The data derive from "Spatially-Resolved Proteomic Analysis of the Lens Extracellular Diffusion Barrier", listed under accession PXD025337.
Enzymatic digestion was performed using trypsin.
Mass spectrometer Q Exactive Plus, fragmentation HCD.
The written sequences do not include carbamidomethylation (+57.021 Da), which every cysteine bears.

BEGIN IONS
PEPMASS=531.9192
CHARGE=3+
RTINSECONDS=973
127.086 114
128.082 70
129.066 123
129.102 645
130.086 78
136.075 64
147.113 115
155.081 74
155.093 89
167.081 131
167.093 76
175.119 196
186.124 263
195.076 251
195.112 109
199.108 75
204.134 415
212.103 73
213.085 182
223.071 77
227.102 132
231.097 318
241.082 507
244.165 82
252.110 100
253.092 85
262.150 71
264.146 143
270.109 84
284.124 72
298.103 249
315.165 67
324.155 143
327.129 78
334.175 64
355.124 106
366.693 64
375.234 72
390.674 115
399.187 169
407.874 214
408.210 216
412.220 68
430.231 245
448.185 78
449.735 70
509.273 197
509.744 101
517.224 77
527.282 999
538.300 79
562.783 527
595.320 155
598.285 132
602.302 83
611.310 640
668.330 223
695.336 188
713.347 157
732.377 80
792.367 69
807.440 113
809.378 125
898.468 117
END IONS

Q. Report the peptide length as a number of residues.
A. Residues: 16.

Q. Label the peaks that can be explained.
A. y1 +K = 147.11 | y2 +G = 204.13 | y3^2 +E = 167.09 | y4 +P = 430.23 | y5 +P = 527.28 | y5^2 = 264.15 | y7 +GE = 713.35 | y9 +GK = 898.47 | y9^2 = 449.74 | y11^2 +PE = 562.78 | y12^2 +P = 611.31 | y14^2 +GG = 668.33 | y1-H2O = 129.10 | y1-NH3 = 130.09 | y2-H2O = 186.12 | y3-H2O = 315.17 | y4-H2O = 412.22 | y5-H2O = 509.27 | y7-H2O = 695.34 | y12-H2O^2 = 602.30 | b2-H2O = 241.08 | b3-H2O = 298.10 | b4-H2O = 355.12 | a2 = 231.10 | internal GP-CO = 127.09 | internal GP = 155.08 | internal PP = 195.11 | internal PE-CO = 199.11 | internal GGP = 212.10 | internal PE = 227.10 | internal PEG = 284.12 | internal PPE = 324.16 | internal PEGKGE = 598.29

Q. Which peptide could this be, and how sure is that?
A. EEGGPPEGKGEPPEGK [almost certain]

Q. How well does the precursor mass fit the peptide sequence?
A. theoretical_mz=531.9179; error=+2.5 ppm.